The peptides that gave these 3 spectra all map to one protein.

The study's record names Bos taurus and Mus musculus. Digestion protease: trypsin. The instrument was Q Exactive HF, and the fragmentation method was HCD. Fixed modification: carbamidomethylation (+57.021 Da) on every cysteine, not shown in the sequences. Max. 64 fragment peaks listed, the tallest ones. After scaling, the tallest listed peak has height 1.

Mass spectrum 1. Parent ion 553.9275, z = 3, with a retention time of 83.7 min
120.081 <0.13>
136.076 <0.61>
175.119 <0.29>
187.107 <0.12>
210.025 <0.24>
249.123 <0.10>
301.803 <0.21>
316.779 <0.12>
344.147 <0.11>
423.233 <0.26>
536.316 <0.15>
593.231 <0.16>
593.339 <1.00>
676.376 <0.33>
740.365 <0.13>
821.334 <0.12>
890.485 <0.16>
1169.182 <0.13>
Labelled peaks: 175.119 [y1+]; 423.233 [y3+]; 536.316 [y4+]; 593.339 [y5+]; 740.365 [y6+]; 593.231 [b5+]; 821.334 [b7+]; 676.376 [y6-CH4SO+]; 249.123 [internal-TF]; 344.147 [internal-DID]; 120.081 [immonium F]; 136.076 [immonium Y]
Putative IDs:
* YGQEDIDVM[+15.9949]GLTFR | 99%

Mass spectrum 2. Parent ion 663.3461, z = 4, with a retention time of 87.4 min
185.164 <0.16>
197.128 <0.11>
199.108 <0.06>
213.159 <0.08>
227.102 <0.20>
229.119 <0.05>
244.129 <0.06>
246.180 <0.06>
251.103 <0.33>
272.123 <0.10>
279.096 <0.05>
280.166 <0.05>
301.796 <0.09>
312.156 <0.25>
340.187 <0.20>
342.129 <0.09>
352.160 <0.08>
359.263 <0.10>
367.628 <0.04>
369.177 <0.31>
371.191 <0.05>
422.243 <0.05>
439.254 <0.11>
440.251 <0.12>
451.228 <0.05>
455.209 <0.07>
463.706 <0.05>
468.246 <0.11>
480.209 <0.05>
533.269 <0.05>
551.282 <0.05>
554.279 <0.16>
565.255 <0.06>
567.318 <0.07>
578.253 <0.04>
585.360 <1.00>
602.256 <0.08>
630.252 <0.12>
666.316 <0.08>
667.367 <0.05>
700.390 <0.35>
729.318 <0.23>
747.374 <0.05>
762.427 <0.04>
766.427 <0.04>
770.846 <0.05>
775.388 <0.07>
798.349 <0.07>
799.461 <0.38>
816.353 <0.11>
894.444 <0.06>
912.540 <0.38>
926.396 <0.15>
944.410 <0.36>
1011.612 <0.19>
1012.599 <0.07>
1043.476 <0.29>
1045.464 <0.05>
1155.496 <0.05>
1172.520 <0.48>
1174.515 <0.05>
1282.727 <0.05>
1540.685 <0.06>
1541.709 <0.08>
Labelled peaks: 246.180 [y2+]; 359.263 [y3+]; 585.360 [y5+]; 700.390 [y6+]; 799.461 [y7+]; 912.540 [y8+]; 1011.612 [y9+]; 1282.727 [y12+]; 279.096 [b2+]; 630.252 [b5+]; 729.318 [b6+]; 816.353 [b7+]; 944.410 [b8+]; 1043.476 [b9+]; 1172.520 [b10+]; 1540.685 [b14+]; 770.846 [b14++]; 798.349 [b7-H2O+]; 926.396 [b8-H2O+]; 463.706 [b8-H2O++]; 1155.496 [b10-NH3+]; 578.253 [b10-NH3++]; 251.103 [a2+]; 602.256 [a5+]; 185.164 [internal-VL-CO]; 197.128 [internal-PV]; 199.108 [internal-EP-CO]; 213.159 [internal-VL]; 227.102 [internal-EP]; 229.119 [internal-VE]; 272.123 [internal-VDG]; 312.156 [internal-PVD]; 340.187 [internal-PEL]; 342.129 [internal-DPE]; 352.160 [internal-VDH]; 369.177 [internal-PVDG]; 371.191 [internal-VDGV]; 439.254 [internal-PELV]; 451.228 [internal-VDHV]; 468.246 [internal-PVDGV]
Putative IDs:
* DYVDHVSQVEPVDGVVLVDPELVK | 99%

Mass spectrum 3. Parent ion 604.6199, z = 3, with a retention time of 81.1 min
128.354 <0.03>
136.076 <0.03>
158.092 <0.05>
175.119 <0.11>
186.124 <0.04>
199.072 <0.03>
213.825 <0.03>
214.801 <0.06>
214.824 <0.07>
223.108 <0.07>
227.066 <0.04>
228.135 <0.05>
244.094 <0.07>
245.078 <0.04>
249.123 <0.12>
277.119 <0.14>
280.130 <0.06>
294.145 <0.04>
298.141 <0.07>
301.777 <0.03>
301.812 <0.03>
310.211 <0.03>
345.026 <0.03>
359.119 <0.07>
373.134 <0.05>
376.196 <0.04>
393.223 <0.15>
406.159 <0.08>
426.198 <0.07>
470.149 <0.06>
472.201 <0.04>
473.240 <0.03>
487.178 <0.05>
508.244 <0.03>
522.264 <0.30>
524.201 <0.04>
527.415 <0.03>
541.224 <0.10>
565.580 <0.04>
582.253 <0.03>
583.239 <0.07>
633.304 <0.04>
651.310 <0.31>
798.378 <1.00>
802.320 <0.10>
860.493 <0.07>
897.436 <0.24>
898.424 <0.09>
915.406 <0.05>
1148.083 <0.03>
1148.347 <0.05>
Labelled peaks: 175.119 [y1+]; 393.223 [y3+]; 522.264 [y4+]; 651.310 [y5+]; 798.378 [y6+]; 897.436 [y7+]; 802.320 [b7+]; 915.406 [b8+]; 158.092 [y1-NH3+]; 376.196 [y3-NH3+]; 633.304 [y5-H2O+]; 199.072 [b2-H2O+]; 298.141 [b3-H2O+]; 426.198 [b4-H2O+]; 541.224 [b5-H2O+]; 227.066 [internal-DE-H2O]; 228.135 [internal-VQ]; 244.094 [internal-QD]; 245.078 [internal-DE]; 249.123 [internal-FE-CO]; 277.119 [internal-FE]; 359.119 [internal-DEN]; 373.134 [internal-QDE]; 406.159 [internal-FEE]; 472.201 [internal-VQDE]; 487.178 [internal-QDEN]
Putative IDs:
* ESVQDENLVFEEFAR | 99%

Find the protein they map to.
S-arrestin (Sag, P20443, Mus musculus).

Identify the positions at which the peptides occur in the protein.
DYVDHVSQVEPVDGVVLVDPELVK (31-54), YGQEDIDVMGLTFR (68-81), ESVQDENLVFEEFAR (367-381).

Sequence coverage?
Sequence coverage: 53/403 residues, 13%.